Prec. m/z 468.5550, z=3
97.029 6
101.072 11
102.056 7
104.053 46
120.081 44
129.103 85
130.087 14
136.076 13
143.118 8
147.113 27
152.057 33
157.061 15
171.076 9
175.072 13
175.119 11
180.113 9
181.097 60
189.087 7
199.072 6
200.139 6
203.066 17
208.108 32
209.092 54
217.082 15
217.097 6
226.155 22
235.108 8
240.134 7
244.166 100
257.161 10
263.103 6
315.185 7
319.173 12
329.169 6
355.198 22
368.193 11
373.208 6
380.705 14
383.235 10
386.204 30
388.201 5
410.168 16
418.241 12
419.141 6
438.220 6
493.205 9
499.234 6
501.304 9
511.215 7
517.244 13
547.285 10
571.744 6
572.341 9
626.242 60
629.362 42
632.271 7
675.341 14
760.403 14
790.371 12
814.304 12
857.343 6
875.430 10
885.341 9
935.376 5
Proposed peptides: {"QPSDTDMGAKEPK": "almost certain"}
PTMs: none; Error: +2.4 ppm; Cleavages seen: 8 of 12; Residues whose order the peaks leave open: Q1-T5
Annotated peaks: 244.166 is y2, 129.103 is y1-H2O, 626.242 is b6-H2O, 209.092 is b2-NH3, 104.053 is immonium M, 629.362 is y6, 208.108 is b2-H2O, 386.204 is int(GAKE), 147.113 is y1, 355.198 is y3-H2O, 226.155 is y2-H2O, 203.066 is int(SD), 410.168 is b4-H2O, 217.082 is int(DT), 380.705 is y7²⁺, 760.403 is y7, 130.087 is y1-NH3, 175.072 is int(SD-CO), 814.304 is b8-H2O, 101.072 is a1, 257.161 is int(GAK), 875.430 is y8, 885.341 is b9-H2O, 501.304 is y4, 572.341 is y5, 315.185 is y6²⁺, 189.087 is int(DT-CO), 511.215 is b5-H2O, 102.056 is immonium E, 200.139 is int(AK), 199.072 is int(DT-H2O), 571.744 is b11-H2O²⁺, 438.220 is y8²⁺, 419.141 is int(SDTD), 373.208 is y3, 388.201 is int(MGAK)

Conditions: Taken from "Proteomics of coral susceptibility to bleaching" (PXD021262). Experimental condition: organism: Montipora capitata; material: coral tissue and skeletal matrix. Proteins were subjected to digestion with trypsin. Instrument: Q Exactive, HCD.